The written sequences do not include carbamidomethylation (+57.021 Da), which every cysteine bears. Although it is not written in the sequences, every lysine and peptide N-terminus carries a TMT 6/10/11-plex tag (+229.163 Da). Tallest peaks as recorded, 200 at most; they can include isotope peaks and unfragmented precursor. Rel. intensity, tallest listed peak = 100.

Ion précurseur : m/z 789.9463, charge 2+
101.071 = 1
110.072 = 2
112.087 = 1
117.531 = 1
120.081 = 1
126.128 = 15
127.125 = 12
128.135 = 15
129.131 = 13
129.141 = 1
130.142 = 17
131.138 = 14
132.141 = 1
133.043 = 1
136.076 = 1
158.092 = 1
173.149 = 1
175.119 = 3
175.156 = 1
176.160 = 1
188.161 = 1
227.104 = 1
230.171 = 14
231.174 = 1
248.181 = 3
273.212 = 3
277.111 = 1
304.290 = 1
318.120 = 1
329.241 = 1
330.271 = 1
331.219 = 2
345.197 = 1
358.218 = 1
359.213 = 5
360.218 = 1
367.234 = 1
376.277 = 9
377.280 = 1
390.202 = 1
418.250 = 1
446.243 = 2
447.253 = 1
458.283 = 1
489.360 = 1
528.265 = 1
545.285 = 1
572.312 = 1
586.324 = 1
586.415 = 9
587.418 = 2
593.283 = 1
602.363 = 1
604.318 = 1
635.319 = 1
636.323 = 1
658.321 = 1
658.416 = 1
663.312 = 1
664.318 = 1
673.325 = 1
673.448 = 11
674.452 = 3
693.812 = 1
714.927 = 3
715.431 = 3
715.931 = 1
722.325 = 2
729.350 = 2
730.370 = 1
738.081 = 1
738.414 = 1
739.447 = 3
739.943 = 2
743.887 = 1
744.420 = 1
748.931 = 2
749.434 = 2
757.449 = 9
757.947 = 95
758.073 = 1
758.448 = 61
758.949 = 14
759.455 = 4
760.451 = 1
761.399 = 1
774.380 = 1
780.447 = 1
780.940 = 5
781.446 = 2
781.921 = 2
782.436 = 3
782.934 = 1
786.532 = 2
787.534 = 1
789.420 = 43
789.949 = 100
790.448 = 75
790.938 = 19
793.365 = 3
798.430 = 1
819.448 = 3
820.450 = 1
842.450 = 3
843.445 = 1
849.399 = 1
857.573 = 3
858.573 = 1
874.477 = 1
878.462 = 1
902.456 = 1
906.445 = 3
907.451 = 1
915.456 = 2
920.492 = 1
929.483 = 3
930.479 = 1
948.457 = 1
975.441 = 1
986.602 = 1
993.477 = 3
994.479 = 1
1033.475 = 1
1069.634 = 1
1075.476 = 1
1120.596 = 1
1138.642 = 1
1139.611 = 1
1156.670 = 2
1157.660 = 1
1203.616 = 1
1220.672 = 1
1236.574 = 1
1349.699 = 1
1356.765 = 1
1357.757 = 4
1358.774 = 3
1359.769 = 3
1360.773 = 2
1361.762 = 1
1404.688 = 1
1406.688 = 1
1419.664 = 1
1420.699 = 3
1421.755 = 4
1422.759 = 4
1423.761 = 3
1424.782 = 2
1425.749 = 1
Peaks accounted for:
376.277: y1 +K
489.360: y2 +L
586.415: y3 +P
673.448: y4 +S
786.532: y5 +I
857.573: y6 +A
986.602: y7 +E
1220.672: y9 +SM(ox)
359.213: b1 +E
446.243: b2 +S
593.283: b3 +M(ox)
722.325: b4 +E
793.365: b5 +A
906.445: b6 +I
993.477: b7 +S
1203.616: b9 +PL
842.450: b6-CH4SO
929.483: b7-CH4SO
1139.611: b9-CH4SO
331.219: a1
418.250: a2
757.947: precursor-CH4SO²⁺
780.940: precursor-H2O²⁺
789.949: precursor²⁺
230.171: whole tag
126.128: reporter
127.125: reporter
128.135: reporter
129.131: reporter
129.141: reporter
130.142: reporter
131.138: reporter
132.141: reporter+i
231.174: whole tag+i
360.218: b1+i
377.280: y1+i
587.418: y3+i
674.452: y4+i
758.448: precursor-CH4SO²⁺+i
758.949: precursor-CH4SO²⁺+2i
759.455: precursor-CH4SO²⁺+3i
781.446: precursor-H2O²⁺+i
787.534: y5+i
790.448: precursor²⁺+i
858.573: y6+i
907.451: b6+i
930.479: b7-CH4SO+i
994.479: b7+i
Possible peptides:
  ESM(ox)EAISPLK: almost certain
PTMs: oxidation on M3 | Theoretical neutral mass: 1577.8740 Da | Bonds covered: 9 of 9 | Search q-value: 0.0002 | Residues whose order the peaks leave open: none

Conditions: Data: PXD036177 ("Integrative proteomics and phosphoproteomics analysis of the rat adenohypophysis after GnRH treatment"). Organism: Rattus norvegicus. Recorded for this sample: material: adenohypophysis; multiplexed conditions: negative control and GnRH (gonadorelin) treated. Protease: trypsin. Data were collected with HCD fragmentation on Q Exactive HF.